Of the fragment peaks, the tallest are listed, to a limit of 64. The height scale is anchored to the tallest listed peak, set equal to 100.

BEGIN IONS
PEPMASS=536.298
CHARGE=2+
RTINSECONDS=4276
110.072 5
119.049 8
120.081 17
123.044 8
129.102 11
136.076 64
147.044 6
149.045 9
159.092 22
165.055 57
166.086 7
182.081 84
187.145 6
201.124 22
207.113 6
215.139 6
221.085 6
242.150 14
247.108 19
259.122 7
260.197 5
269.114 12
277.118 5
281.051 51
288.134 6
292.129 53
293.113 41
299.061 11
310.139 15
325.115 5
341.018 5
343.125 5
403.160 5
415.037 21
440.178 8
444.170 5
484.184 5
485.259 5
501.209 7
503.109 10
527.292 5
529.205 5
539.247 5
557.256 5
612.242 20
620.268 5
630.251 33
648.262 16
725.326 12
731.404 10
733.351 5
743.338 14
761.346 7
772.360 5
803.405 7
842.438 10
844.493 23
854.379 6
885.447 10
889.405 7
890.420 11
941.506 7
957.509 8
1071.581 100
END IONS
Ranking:
- [-17.0265]-QEAQIMKKL, probability 45%
- KLPTPMQSLG, probability 5%
Labelled peaks (top candidate): 260.20 y2; 440.18 b4; 527.29 parent-H2O 2+; 1071.58 parent
Another precursor seems to contribute: WTDGSTLQY, 2+, precursor 535.74. Ions: 182.08 y1; 288.13 b2; 310.14 y2; 403.16 b3; 648.26 b6; 761.35 b7; 889.41 b8

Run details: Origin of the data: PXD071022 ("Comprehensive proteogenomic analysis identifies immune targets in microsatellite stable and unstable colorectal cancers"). The specimen is from Homo sapiens. The sample: material: primary tumor tissue (colon); clinical group: colorectal signet ring cell carcinoma; extract: HLA class I peptides (W6/32 immunoprecipitation). Which protease was used? None; the peptides were measured undigested. Which instrument? Orbitrap Ascend.